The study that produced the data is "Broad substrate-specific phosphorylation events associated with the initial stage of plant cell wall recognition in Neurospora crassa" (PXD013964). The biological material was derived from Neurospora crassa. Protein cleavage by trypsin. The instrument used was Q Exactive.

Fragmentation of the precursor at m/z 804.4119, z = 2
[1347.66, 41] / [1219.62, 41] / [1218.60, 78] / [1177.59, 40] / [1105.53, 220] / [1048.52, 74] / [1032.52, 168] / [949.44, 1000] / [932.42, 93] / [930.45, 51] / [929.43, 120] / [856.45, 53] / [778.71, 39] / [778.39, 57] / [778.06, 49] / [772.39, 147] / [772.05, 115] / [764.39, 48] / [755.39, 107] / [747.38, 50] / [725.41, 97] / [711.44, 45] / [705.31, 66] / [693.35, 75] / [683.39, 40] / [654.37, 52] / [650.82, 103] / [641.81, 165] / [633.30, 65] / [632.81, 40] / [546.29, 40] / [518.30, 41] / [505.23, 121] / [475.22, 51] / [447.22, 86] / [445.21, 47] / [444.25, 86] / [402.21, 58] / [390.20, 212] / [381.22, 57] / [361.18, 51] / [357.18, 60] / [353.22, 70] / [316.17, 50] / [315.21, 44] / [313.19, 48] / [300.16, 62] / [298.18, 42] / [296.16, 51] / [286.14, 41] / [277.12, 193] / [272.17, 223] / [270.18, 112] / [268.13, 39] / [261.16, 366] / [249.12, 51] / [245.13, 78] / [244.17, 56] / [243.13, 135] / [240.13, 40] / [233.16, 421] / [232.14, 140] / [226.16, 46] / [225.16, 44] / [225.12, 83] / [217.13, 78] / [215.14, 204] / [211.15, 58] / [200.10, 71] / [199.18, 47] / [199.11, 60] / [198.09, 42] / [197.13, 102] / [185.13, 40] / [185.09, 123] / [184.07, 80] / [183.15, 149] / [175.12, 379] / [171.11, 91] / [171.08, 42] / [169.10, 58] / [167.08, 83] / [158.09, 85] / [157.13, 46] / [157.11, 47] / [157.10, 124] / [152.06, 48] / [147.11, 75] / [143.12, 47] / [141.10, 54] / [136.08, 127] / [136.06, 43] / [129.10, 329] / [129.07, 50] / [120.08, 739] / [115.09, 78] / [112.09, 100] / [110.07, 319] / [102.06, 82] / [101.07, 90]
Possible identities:
* LFELGVPFAENSER (90%)
PTMs: none | Molecular formula: C73H110N18O23 | Calculated mass: 1606.7991 Da | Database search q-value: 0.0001 | Protein match: Cytochrome c peroxidase, mitochondrial (ccp-1, Q7SDV9) | Protein positions: 337-350 | Stretches of unproven order: L1-F2, P7-F8, A9-E10, N11-E13
Peak annotations: 949.44 (y8), 120.08 (imm. F), 233.16 (a2), 175.12 (y1), 261.16 (b2), 1105.53 (y10), 390.20 (b3), 505.23 (y4), 270.18 (int(LGV)), 112.09 (imm. R-NH3), 932.42 (y8-NH3), 447.22 (int(FELG)), 158.09 (y1-NH3), 102.06 (imm. E), 1218.60 (y11), 1048.52 (y9), 705.31 (y6), 300.16 (int(ELG)), 475.22 (y8(2+)), 316.17 (int(PFA)), 157.11 (y1-H2O), 445.21 (int(PFAE)), 1347.66 (y12)